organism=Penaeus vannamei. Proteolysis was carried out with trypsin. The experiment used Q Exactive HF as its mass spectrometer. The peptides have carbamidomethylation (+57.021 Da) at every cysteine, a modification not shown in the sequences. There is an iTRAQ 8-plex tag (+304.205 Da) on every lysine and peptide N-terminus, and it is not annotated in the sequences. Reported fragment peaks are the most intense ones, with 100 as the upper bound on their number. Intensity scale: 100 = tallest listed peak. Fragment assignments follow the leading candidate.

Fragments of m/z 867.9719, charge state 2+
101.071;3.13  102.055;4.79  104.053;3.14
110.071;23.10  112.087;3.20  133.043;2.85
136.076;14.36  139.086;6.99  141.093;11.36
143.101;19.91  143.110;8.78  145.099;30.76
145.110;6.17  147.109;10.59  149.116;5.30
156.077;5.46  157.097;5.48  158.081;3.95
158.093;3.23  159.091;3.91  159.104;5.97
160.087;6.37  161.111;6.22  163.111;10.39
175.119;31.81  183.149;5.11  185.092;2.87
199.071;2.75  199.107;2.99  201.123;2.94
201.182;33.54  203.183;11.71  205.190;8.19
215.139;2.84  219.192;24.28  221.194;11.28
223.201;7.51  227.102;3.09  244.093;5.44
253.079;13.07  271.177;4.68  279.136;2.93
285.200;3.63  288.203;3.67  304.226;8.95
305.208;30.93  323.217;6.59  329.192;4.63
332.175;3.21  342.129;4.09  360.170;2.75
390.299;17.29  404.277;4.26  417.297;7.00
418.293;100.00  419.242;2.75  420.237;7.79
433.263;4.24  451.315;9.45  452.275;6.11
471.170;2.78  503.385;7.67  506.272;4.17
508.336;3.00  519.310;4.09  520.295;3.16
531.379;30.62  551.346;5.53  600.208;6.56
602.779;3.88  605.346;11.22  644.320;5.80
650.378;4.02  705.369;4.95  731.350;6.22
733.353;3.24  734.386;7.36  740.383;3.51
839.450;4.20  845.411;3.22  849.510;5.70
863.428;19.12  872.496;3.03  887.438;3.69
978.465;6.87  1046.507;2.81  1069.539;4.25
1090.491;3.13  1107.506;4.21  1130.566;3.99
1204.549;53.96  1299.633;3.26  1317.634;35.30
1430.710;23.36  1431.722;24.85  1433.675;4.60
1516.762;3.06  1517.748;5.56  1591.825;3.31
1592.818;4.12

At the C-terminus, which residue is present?
R = arginine.

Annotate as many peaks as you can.
- 102.055: imm(E)
- 104.053: imm(M)
- 112.087: imm(R-NH3)
- 158.093: y1-NH3
- 175.119: y1
- 271.177: y2-NH3
- 288.203: y2
- 342.129: int. PED
- 390.299: a1
- 418.293: b1
- 419.242: y3
- 471.170: int. PEDE
- 503.385: a2
- 506.272: y4
- 531.379: b2
- 602.779: y10++
- 605.346: y5
- 734.386: y6
- 845.411: y7-H2O
- 863.428: y7
- 872.496: b5
- 978.465: y8
- 1107.506: y9
- 1204.549: y10
- 1299.633: y11-H2O
- 1317.634: y11

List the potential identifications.
1. ILPEDEEVSMIR, probability 90%
Looks chimeric with: LTMPNIQIEHQGTYYCEAQGVSPSMPGR/4 at m/z 867.92, with y3 329.192, y6 644.320, y7 731.350, y9 887.438